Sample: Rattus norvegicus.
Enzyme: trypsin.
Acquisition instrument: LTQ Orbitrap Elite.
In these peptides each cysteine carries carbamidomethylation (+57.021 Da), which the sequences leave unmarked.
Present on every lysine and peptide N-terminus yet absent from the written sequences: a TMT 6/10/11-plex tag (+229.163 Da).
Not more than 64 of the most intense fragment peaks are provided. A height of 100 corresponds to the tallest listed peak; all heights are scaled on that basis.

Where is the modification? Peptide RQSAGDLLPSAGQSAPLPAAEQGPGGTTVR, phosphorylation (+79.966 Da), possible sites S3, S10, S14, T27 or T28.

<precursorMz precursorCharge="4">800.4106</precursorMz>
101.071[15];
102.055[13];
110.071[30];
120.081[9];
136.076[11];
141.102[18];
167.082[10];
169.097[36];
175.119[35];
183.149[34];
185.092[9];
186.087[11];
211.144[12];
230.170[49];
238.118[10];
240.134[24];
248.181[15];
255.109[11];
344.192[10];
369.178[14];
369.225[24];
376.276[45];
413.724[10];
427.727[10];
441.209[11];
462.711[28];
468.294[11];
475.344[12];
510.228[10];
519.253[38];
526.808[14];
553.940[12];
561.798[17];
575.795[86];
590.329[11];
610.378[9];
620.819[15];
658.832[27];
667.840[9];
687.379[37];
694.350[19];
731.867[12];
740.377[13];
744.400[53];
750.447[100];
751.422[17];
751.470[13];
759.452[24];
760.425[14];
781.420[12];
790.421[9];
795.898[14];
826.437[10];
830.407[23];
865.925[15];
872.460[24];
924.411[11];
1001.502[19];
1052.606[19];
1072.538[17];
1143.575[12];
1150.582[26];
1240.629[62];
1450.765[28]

The modification is assigned to S3: RQS(+79.97)AGDLLPSAGQSAPLPAAEQGPGGTTVR. S3 accounts for b6++ at 462.711, b7++ at 519.253 and b8++ at 575.795, which S10 cannot do. The evidence from b6++ at 462.711, b7++ at 519.253 and b8++ at 575.795 fits S3 and not S14. S3, not T27, is consistent with b8++ at 575.795, y8 at 744.400 and y13 at 1240.629.

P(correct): 99%
Peak annotations: 175.119 = y1; 590.329 = y6; 687.379 = y7; 344.192 = y7++; 744.400 = y8; 872.460 = y9; 1001.502 = y10; 1072.538 = y11; 1143.575 = y12; 1240.629 = y13; 620.819 = y13++; 1450.765 = y15; 924.411 = b6; 462.711 = b6++; 519.253 = b7++; 1150.582 = b8; 575.795 = b8++; 667.840 = b10++; 731.867 = b12++; 795.898 = b13++; 427.727 = y9-H2O++; 826.437 = b6-H3PO4; 413.724 = b6-H3PO4++; 1052.606 = b8-H3PO4; 526.808 = b8-H3PO4++; 658.832 = b10-H2O++; 694.350 = b11-H2O++; 790.421 = b14-H3PO4++; 830.407 = b14-H2O++; 865.925 = b15-H2O++; 141.102 = int(AP-CO); 167.082 = int(PS-H2O); 169.097 = int(AP); 183.149 = int(LP-CO); 185.092 = int(PS); 186.087 = int(GQ); 211.144 = int(LP); 240.134 = int(PAA); 369.178 = int(PAAE); 441.209 = int(PSAGQ); 101.071 = imm(Q); 102.055 = imm(E); 230.170 = intact tag